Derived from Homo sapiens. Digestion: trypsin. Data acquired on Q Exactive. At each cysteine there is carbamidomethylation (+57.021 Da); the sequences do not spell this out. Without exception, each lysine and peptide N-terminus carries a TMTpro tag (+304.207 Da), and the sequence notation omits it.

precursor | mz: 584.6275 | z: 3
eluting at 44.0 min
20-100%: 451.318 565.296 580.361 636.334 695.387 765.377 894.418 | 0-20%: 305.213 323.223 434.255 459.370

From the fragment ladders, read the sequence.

For the precursor at m/z 584.6275 in charge state 3+, the neutral mass is 1750.861 Da.

Reading from the C-terminal end, the y series starts at water plus a proton (19.018):
y1 451.318: +432.300 = K(+304.21)
y2 580.361: +129.043 = E
y3 695.387: +115.026 = D
From the end of the y ladder to the whole peptide (MH+): 1056.48 = an unread stretch

From a start of one proton (1.007), the b ions read from the N-terminal end:
b1 434.255: +433.248 = E with the terminal +304.21
b2 565.296: +131.041 = M
b3 636.334: +71.038 = A
b4 765.377: +129.043 = E
b5 894.418: +129.041 = E

From b 894.418, y 695.387 and the neutral mass: 163.07 = Y

EMAEEYDEK is the matched peptide, and its calculated mass is 1750.858 Da.

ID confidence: secure
Marked peaks: y1 451.32; y2 580.36; y3 695.39; b1 434.26; b2 565.30; b3 636.33; b4 765.38; b5 894.42; tag ion 305.21